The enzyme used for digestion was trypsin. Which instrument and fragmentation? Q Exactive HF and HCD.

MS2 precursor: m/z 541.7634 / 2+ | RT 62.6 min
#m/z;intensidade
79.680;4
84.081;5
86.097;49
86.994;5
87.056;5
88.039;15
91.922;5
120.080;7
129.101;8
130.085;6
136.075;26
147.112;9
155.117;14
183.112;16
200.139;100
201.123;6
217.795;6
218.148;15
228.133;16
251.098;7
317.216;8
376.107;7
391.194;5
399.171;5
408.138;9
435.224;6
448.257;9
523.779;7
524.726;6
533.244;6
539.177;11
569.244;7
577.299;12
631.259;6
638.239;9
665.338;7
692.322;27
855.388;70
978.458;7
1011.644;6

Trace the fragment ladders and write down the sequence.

The precursor sits at m/z 541.7634 with charge 2+, so the neutral mass is 1081.512 Da.

The y series is read from the C-terminus and starts from water plus a proton (19.018):
y1 147.112: +128.094 = K
y2 218.148: +71.036 = A
y3 317.216: +99.068 = V
y4 448.257: +131.041 = M
y5 577.299: +129.042 = E
y6 692.322: +115.023 = D
y7 855.388: +163.066 = Y
Intact peptide (MH+) less the final y ion: 227.13 = a gap that could be A + R, or L/I + N, or Q + V

b ions, from the N-terminus, starting at a proton (1.007):
b2 228.133: +227.126 = a gap that could be A + R, or L/I + N, or Q + V
b3 391.194: +163.061 = Y

These singly charged ions give only part of the sequence: <gap 227.126>YDEMVAK.

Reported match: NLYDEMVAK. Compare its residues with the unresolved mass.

227.126: NL, 227.127 by calculation
Calculated mass 1081.511 Da; observed 1081.512 Da.

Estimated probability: 99%
Annotation:
* 84.081 = imm. K-NH3
* 86.097 = imm. L/I
* 87.056 = a1
* 88.039 = imm. D
* 129.101 = y1-H2O
* 130.085 = y1-NH3
* 136.075 = imm. Y
* 147.112 = y1
* 200.139 = a2
* 201.123 = y2-NH3
* 218.148 = y2
* 228.133 = b2
* 317.216 = y3
* 391.194 = b3
* 408.138 = internal YDE
* 448.257 = y4
* 533.244 = precursor-NH3^2
* 539.177 = internal YDEM
* 577.299 = y5
* 692.322 = y6
* 855.388 = y7